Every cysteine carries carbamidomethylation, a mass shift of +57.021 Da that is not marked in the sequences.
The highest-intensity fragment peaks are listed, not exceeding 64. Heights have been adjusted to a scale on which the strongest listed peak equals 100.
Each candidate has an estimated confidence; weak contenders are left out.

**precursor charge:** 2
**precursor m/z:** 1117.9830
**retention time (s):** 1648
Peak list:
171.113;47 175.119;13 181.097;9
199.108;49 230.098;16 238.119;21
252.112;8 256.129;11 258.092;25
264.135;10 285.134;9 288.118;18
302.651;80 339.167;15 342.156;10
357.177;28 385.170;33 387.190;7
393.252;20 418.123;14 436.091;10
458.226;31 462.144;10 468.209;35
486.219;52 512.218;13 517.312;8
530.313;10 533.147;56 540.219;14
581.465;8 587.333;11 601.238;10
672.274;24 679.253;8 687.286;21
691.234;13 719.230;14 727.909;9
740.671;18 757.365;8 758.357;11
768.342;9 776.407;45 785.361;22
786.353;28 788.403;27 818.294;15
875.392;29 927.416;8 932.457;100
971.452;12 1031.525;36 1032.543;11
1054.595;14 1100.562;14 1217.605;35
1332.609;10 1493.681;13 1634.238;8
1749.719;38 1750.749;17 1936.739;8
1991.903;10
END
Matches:
1. TPTGEPCCDWVGSGGSGHFVK (firm, 98%)
Modifications: only the fixed ones
Monoisotopic mass: 2233.9521 Da
Error: -0.3 ppm
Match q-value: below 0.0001
Source protein: 6-phosphogluconate dehydrogenase, decarboxylating (EmuJ_000846400, A0A068Y8L0)
Location: 166-186
Species: Echinococcus multilocularis
Residues whose order the peaks leave open: T1-P2, T3-G4, P6-D9, G12-S13, G14-S16, F19-K21
Explained peaks:
- a2, 171.113
- b2-H2O, 181.097
- b2, 199.108
- int(PC-CO), 230.098
- int(PTG-H2O), 238.119
- int(PTG), 256.129
- int(PC), 258.092
- int(HF), 285.134
- int(TGE), 288.118
- b4-H2O, 339.167
- int(GHF), 342.156
- b4, 357.177
- int(PTGE), 385.170
- y3, 393.252
- int(PCC), 418.123
- y10-NH3^2, 458.226
- int(CDW), 462.144
- b5-H2O, 468.209
- b5, 486.219
- y4, 530.313
- int(PCCD), 533.147
- y5, 587.333
- int(PCCDW), 719.230
- y8, 788.403
- int(PCCDWV), 818.294
- y10, 932.457
- y11, 1031.525
- y12, 1217.605

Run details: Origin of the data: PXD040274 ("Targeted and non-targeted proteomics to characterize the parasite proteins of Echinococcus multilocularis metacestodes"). Source organism: Echinococcus multilocularis. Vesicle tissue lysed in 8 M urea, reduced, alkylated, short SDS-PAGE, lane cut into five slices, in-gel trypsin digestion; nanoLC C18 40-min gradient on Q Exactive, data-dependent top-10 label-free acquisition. The sample: material: metacestode vesicle tissue; method: nanoLC C18, Q Exactive, data-dependent label-free. Protease used: trypsin. Fragmentation by HCD.